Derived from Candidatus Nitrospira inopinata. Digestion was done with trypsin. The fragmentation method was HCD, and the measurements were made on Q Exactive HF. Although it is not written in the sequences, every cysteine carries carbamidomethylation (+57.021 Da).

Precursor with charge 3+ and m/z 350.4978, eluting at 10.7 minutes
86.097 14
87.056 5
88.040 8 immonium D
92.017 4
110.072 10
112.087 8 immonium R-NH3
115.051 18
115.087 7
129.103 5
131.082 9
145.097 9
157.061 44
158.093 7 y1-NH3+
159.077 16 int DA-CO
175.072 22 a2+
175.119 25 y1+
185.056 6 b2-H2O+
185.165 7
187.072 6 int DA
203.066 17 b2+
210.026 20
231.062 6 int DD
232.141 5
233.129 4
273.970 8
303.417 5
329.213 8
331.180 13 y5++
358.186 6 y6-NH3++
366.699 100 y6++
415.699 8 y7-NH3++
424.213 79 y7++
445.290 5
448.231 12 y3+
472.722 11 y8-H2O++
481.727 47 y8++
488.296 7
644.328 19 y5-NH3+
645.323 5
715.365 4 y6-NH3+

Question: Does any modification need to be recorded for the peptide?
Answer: No, there is none to report.

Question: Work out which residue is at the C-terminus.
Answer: Arginine, R.

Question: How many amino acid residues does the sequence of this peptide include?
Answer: 9 residues in total.

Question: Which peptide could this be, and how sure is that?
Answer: SDDAGRSWR
Match probability: 99%
Close rivals: none

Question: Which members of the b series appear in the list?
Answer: b2.